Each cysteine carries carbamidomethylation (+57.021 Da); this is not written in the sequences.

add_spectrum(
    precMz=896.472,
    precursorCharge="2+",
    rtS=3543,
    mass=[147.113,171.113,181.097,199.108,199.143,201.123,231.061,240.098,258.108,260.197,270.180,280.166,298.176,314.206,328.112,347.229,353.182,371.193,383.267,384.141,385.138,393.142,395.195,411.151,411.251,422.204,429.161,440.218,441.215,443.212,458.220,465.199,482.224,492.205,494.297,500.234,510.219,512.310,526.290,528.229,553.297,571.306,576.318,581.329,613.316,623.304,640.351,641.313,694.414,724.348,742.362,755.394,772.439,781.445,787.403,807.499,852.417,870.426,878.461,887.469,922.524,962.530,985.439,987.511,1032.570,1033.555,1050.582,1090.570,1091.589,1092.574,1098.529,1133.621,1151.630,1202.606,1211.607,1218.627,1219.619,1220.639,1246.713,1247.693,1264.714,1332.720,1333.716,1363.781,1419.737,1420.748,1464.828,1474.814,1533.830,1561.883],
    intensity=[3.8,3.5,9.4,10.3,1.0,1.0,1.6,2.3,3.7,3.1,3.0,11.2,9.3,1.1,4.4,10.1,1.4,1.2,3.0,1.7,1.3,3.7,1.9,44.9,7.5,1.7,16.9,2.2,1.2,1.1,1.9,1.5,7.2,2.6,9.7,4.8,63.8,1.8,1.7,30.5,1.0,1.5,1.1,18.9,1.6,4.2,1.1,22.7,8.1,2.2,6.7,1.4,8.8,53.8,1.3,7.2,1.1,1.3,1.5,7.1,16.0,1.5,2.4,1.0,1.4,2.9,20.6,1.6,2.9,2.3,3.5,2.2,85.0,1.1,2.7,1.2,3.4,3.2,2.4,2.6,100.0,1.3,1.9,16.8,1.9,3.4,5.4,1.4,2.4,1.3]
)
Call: DDPTVITQDLLSFSLK (confidence 99%)
Modifications: none
Elemental formula: C80H130N18O28
Monoisotopic mass: 1790.9302 Da
Matched intensity: 88%
Observed mass: 1790.929 Da
Ion assignments:
147.113	y1
260.197	y2
347.229	y3
494.297	y4
581.329	y5
694.414	y6
807.499	y7
922.524	y8
1050.582	y9
1151.630	y10
576.318	y10²⁺
1264.714	y11
1363.781	y12
1464.828	y13
1561.883	y14
781.445	y14²⁺
231.061	b2
328.112	b3
429.161	b4
528.229	b5
641.313	b6
742.362	b7
870.426	b8
985.439	b9
1098.529	b10
1211.607	b11
1032.570	y9-H2O
1033.555	y9-NH3
1133.621	y10-H2O
1246.713	y11-H2O
1247.693	y11-NH3
772.439	y14-H2O²⁺
411.151	b4-H2O
510.219	b5-H2O
623.304	b6-H2O
724.348	b7-H2O
852.417	b8-H2O
500.234	a5
613.316	a6
887.469	parent-H2O²⁺
171.113	int(PT-CO)
181.097	int(PT-H2O)
199.108	int(PT)
201.123	int(TV)
280.166	int(PTV-H2O)
298.176	int(PTV)
314.206	int(TVI)
512.310	int(PTVIT)

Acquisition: Recorded for this sample: run type: standard. For these spectra the fragmentation method was HCD. Material: synthetic peptides.